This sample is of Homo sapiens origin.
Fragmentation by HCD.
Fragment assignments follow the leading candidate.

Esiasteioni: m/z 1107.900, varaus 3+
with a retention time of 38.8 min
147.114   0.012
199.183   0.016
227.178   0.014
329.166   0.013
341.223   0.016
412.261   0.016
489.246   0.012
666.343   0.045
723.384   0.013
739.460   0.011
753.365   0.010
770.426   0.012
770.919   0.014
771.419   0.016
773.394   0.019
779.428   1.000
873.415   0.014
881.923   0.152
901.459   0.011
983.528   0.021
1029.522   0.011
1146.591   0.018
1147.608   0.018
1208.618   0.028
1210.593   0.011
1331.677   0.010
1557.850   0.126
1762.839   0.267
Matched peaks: y1 +K = 147.11, y6 = 739.46, y8 +DE = 983.53, y9 +Y = 1146.59, y11 +NA = 1331.68, y11^2 = 666.34, y13 +LL = 1557.85, y13^2 = 779.43, y13-18^2 = 770.43, y13-17^2 = 770.92, int LL-28 = 199.18, int LL = 227.18, int LLN = 341.22, int LLNA = 412.26, y13-17^2+i = 771.42
Possible identities: {"RKVEFLEDFGSDVNKLLNAYDEHQTLLK": "highly likely"}
PTMs: none; Elemental formula: C149H233N39O47; Calculated monoisotopic mass: 3320.7041 Da; Intensity explained: 70%; Cleavages seen: 6 of 27; Protein: Pre-mRNA-processing factor 39 (PRPF39, Q86UA1); Protein positions: 572-599; Taxon: Homo sapiens; Precursor neutral mass: 3320.678 Da; Stretches of unproven order: R1-K15, N18-A19, D21-E22, H23-L27